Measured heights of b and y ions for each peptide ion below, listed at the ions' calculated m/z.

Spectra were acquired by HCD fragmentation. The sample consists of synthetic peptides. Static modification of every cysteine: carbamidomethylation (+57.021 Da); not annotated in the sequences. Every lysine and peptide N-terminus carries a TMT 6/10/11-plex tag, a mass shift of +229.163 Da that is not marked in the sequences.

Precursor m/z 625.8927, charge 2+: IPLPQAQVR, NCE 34
175.119	8.0 (y1)
343.254	93.0 (b1)
349.701	4.0 (y6^2)
440.307	2.0 (b2)
454.769	1.0 (y8^2)
473.283	1.0 (y4)
553.391	13.0 (b3)
698.394	10.0 (y6)
778.502	2.0 (b5)
811.478	2.0 (y7)
849.540	3.0 (b6)
908.531	100.0 (y8)
977.598	3.0 (b7)
1076.667	2.0 (b8)

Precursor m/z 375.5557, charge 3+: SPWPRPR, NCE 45
175.119	42.0 (y1)
263.166	5.0 (y4^2)
272.172	30.0 (y2)
317.202	100.0 (b1)
356.206	2.0 (y5^2)
404.732	2.0 (y6^2)
414.255	2.0 (b2)
525.326	7.0 (y4)
600.334	2.0 (b3)
711.405	2.0 (y5)

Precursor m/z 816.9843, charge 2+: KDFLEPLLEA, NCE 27
219.098	2.0 (y2)
332.182	7.0 (y3)
542.318	28.0 (y5)
546.329	50.0 (b5^2)
587.428	2.0 (b1)
594.855	19.0 (b6^2)
651.397	92.0 (b7^2)
671.361	2.0 (y6)
702.455	7.0 (b2)
707.939	100.0 (b8^2)
772.460	93.0 (b9^2)
849.523	2.0 (b3)
962.608	4.0 (b4)
1091.650	23.0 (b5)
1301.787	4.0 (b7)
1414.871	2.0 (b8)

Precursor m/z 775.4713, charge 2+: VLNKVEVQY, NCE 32
182.081	1.0 (y1)
310.140	3.0 (y2)
329.239	20.0 (b1)
442.323	10.0 (b2)
457.315	14.0 (b4^2)
506.850	17.0 (b5^2)
556.366	5.0 (b3)
571.371	100.0 (b6^2)
620.905	56.0 (b7^2)
684.934	82.0 (b8^2)
913.624	5.0 (b4)
994.577	6.0 (y6)
1012.692	4.0 (b5)
1108.620	9.0 (y7)
1141.734	10.0 (b6)
1221.704	18.0 (y8)
1240.803	6.0 (b7)

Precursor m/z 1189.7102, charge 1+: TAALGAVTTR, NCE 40
175.119	24.0 (y1)
276.167	10.0 (y2)
331.218	37.0 (b1)
377.214	6.0 (y3)
402.255	70.0 (b2)
473.292	100.0 (b3)
476.283	4.0 (y4)
547.320	3.0 (y5)
586.376	45.0 (b4)
604.341	6.0 (y6)
643.398	86.0 (b5)
714.435	62.0 (b6)
717.425	4.0 (y7)
813.503	23.0 (b7)
859.500	4.0 (y9)
914.551	5.0 (b8)

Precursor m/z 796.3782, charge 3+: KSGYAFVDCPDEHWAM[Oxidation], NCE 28
166.053	20.3 (y1)
237.090	10.1 (y2)
294.218	2.9 (b1^2)
337.734	2.9 (b2^2)
366.244	2.9 (b3^2)
423.170	26.1 (y3)
447.776	13.0 (b4^2)
483.295	26.1 (b5^2)
531.194	1.4 (y8^2)
556.829	44.9 (b6^2)
560.229	13.0 (y4)
587.428	1.4 (b1)
606.363	37.7 (b7^2)
663.877	100.0 (b8^2)
689.271	14.5 (y5)
743.892	53.6 (b9^2)
792.418	2.9 (b10^2)
849.932	78.3 (b11^2)
894.545	2.9 (b4)
914.453	76.8 (b12^2)
965.582	2.9 (b5)
982.982	27.5 (b13^2)
1061.381	7.2 (y8)
1112.651	2.9 (b6)
1176.408	4.3 (y9)
1211.719	1.4 (b7)
1275.477	2.9 (y10)
1326.746	4.3 (b8)
1486.776	1.4 (b9)